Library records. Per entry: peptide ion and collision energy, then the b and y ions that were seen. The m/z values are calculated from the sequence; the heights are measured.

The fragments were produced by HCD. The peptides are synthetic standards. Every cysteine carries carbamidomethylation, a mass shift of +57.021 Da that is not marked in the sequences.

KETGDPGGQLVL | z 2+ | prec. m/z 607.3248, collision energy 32
132.102 10 y1+
231.170 31 y2+
258.145 2 b2+
314.650 2 b6++
343.161 7 b7++
344.254 1 y3+
359.193 4 b3+
371.672 12 b8++
416.214 2 b4+
435.701 34 b9++
492.243 34 b10++
531.241 47 b5+
541.777 10 b11++
628.294 1 b6+
683.409 6 y7+
685.315 11 b7+
742.337 12 b8+
870.395 100 b9+
956.505 2 y10+
983.479 81 b10+
1082.548 8 b11+

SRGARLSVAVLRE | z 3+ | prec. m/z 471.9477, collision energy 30
148.060 31 y1+
244.140 12 b2+
264.654 50 b5++
321.196 6 b6++
364.712 12 b7++
414.246 6 b8++
417.246 31 y3+
449.764 25 b9++
499.299 94 b10++
516.314 44 y4+
521.822 6 y9++
555.841 50 b11++
585.851 100 y11++
587.351 88 y5+
686.420 19 y6+
773.452 12 y7+
886.536 12 y8+

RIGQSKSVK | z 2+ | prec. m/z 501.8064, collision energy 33
147.113 100 y1+
246.181 22 y2+
333.213 19 y3+
335.703 5 b6++
379.219 29 b7++
428.754 19 b8++
455.272 13 b4+
461.308 4 y4+
542.305 21 b5+
670.399 53 b6+
733.420 6 y7+
757.432 36 b7+
846.504 5 y8+
856.500 44 b8+

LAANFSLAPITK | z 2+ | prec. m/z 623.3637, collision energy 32
147.113 5 y1+
185.128 75 b2+
248.160 24 y2+
256.166 16 b3+
361.245 3 y3+
370.208 10 b4+
438.763 3 y8++
458.297 100 y4+
517.277 7 b5+
529.334 42 y5+
604.309 3 b6+
642.419 33 y6+
729.451 86 y7+
788.430 1 b8+
876.519 40 y8+
990.562 26 y9+
1061.599 32 y10+
1132.636 10 y11+